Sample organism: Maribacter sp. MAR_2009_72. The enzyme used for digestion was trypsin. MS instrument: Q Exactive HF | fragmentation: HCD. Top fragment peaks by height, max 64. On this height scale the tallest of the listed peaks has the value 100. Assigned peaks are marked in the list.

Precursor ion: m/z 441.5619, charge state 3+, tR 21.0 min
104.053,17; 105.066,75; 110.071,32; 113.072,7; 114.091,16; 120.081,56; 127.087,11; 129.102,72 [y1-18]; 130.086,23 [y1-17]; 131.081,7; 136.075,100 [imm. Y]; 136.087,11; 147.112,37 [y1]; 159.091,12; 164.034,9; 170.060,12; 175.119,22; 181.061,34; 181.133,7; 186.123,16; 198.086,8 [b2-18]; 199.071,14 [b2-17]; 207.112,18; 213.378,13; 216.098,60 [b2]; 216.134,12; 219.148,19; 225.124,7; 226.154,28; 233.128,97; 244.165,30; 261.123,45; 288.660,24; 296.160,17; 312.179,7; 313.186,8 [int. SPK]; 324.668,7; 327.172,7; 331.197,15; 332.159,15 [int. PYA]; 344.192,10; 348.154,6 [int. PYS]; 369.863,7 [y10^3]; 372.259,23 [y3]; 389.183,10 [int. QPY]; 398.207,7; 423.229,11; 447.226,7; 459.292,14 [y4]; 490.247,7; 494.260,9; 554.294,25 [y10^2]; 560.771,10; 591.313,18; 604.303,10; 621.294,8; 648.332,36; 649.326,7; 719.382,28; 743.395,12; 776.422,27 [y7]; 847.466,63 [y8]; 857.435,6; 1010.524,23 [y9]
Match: SQPYAGPYSPKK, probability 98%
Modifications: none
Elemental formula: C61H91N15O18
Calculated mass: 1321.6667 Da